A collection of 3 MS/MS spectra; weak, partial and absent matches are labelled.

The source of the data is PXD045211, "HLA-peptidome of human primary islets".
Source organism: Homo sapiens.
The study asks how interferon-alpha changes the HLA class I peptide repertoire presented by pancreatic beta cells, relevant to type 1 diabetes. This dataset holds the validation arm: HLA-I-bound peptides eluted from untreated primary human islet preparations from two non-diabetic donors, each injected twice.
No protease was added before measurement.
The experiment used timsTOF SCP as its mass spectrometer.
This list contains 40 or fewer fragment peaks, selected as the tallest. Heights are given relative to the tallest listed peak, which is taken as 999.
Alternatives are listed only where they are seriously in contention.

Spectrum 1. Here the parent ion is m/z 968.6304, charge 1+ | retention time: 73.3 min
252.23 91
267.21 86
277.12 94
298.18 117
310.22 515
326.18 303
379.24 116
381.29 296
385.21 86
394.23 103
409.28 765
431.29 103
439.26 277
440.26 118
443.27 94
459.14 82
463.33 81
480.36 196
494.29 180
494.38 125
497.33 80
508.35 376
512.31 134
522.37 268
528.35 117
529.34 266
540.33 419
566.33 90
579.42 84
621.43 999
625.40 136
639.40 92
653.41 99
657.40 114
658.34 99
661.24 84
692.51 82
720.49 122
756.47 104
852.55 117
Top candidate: VLVPVLVMV
Reliability: 45%
Also possible: VIPVLVVMV - 35%; VVIPVLVVM - 15%
Another sequence also explains some of the peaks.
Peak identities (top candidate):
| m/z | ion |
|---|---|
| 310.22 | int. LVP |
| 381.29 | a4 |
| 409.28 | b4 |
| 443.27 | y4-H2O |
| 480.36 | a5 |
| 508.35 | b5 |
| 540.33 | int. PVLVM |
| 621.43 | b6 |
| 657.40 | y6 |
| 692.51 | a7 |
| 720.49 | b7 |
| 756.47 | y7 |

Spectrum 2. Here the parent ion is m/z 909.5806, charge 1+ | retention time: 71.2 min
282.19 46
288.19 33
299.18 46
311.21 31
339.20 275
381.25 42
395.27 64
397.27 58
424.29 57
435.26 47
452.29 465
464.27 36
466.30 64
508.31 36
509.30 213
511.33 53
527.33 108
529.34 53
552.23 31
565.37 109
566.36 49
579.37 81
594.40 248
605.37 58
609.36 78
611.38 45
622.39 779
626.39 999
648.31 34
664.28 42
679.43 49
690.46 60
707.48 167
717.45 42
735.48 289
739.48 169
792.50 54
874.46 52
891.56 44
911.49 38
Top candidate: GLIPQLIGV
Reliability: 50%
Also possible: GLLPQLLGV - 50%
Mass alone cannot separate the I and L versions.
Peak identities (top candidate):
| m/z | ion |
|---|---|
| 288.19 | y3 |
| 339.20 | int. IPQ |
| 381.25 | b4 |
| 452.29 | int. LIPQ |
| 509.30 | b5 |
| 529.34 | y5 |
| 594.40 | a6 |
| 605.37 | b6-NH3 |
| 609.36 | y6-NH3 |
| 622.39 | b6 |
| 626.39 | y6 |
| 707.48 | a7 |
| 717.45 | b7-H2O |
| 735.48 | b7 |
| 739.48 | y7 |
| 792.50 | b8 |
| 891.56 | p-H2O |

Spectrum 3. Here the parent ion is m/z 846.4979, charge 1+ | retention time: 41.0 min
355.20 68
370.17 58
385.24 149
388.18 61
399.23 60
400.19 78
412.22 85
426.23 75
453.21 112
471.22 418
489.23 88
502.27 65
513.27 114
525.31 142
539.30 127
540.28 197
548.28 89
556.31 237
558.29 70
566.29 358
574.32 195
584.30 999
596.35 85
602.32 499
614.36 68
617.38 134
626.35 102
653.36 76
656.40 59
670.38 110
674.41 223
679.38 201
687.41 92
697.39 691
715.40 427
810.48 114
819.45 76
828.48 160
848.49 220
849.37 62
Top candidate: TAGGTTLIL
Reliability: 80%
Also possible: ATGTGTLLL - 10%; anything else - 10%
Peak identities (top candidate):
| m/z | ion |
|---|---|
| 370.17 | b5-H2O |
| 388.18 | b5 |
| 471.22 | b6-H2O |
| 489.23 | b6 |
| 574.32 | a7 |
| 584.30 | b7-H2O |
| 602.32 | b7 |
| 617.38 | y6 |
| 656.40 | y7-H2O |
| 674.41 | y7 |
| 687.41 | a8 |
| 697.39 | b8-H2O |
| 715.40 | b8 |
| 828.48 | p-H2O |